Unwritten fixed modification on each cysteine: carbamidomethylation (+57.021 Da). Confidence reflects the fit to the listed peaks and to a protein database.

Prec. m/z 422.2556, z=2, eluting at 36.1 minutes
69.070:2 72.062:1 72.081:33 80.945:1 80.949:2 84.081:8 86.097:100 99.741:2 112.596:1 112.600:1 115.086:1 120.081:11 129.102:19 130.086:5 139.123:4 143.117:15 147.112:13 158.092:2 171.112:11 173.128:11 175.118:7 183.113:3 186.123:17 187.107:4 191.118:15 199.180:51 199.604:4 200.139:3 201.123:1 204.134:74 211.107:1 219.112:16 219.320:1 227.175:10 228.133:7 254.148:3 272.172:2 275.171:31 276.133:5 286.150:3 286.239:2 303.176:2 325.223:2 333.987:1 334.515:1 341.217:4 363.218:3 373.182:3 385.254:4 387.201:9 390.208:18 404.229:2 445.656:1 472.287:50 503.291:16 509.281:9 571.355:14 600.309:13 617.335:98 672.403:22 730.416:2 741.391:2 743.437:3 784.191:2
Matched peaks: 86.097 -> imm. L/I, 617.335 -> y6, 199.180 -> a2, 390.208 -> y4, 503.291 -> y5, 600.309 -> y6-NH3, 173.128 -> internal LS-CO, 227.175 -> b2, 228.133 -> internal IN, 175.118 -> y1, 341.217 -> b3, 373.182 -> y4-NH3, 286.150 -> y3-NH3, 200.139 -> internal IN-CO, 183.113 -> internal LS-H2O, 730.416 -> y7, 303.176 -> y3, 158.092 -> y1-NH3, 201.123 -> internal LS
Shortlist:
- LINLSGAR | almost certain, 99%
Molecular formula: C36H66N12O11; Monoisotopic mass: 842.4974 Da; Precursor error: -0.9 ppm; Cleavages seen: 6 of 7; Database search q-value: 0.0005; From protein: Adenine phosphoribosyltransferase (G4VQJ3); Position in protein: 157-164
Further peaks fit a co-eluting peptide: VATVSLPR, charge 2, m/z 421.76; its peaks: 171.112 -> b2, 272.172 -> y2, 385.254 -> y3, 472.287 -> y4, 571.355 -> y5, 672.403 -> y6, 743.437 -> y7

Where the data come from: Sample origin: Schistosoma mansoni. Recorded for this sample: material: esophageal fragment of adult worm; time: adult, 45 days after mouse infection. Protease for the digest: trypsin. Measured on Q Exactive HF.